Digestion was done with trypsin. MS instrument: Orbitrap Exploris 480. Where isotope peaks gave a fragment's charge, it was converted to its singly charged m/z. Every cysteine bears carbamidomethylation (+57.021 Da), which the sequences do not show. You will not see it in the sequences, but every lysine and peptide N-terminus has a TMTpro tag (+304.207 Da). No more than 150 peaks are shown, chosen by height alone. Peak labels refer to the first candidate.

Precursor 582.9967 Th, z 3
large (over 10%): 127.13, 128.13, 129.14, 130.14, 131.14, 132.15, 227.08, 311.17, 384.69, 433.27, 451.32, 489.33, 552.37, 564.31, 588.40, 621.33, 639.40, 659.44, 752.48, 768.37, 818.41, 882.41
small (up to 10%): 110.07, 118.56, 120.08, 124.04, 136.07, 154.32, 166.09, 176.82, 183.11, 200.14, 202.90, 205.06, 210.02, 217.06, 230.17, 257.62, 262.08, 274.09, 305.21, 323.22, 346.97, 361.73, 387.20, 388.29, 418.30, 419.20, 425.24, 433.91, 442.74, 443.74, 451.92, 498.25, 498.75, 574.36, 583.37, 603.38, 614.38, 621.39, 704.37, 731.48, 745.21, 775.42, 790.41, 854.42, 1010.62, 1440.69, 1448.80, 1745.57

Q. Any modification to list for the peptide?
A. The answer is yes: oxidation on M4.

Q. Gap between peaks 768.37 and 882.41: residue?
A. It works out to 114.04, which fits asparagine (N) (residue mass 114.04).

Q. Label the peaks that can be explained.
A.
  451.32 y1 +K
  552.37 y2 +T
  639.40 y3 +S
  752.48 y4 +I
  433.27 b1 +Q
  564.31 b2 +M
  621.33 b3 +G
  768.37 b4 +M[Oxidation]
  882.41 b5 +N
  621.39 y3-H2O
  704.37 b4-CH4SO
  818.41 b5-CH4SO
  854.42 a5
  205.06 int(GM[Oxidation])
  262.08 int(M[Oxidation]N)
  305.21 tag ion
  127.13 tag reporter
  128.13 tag reporter
  129.14 tag reporter
  130.14 tag reporter
  131.14 tag reporter
  132.15 tag reporter

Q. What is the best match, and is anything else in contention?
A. QMGM[Oxidation]NIISTK, very strong

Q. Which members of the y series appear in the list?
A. y1, y2, y3 and y4.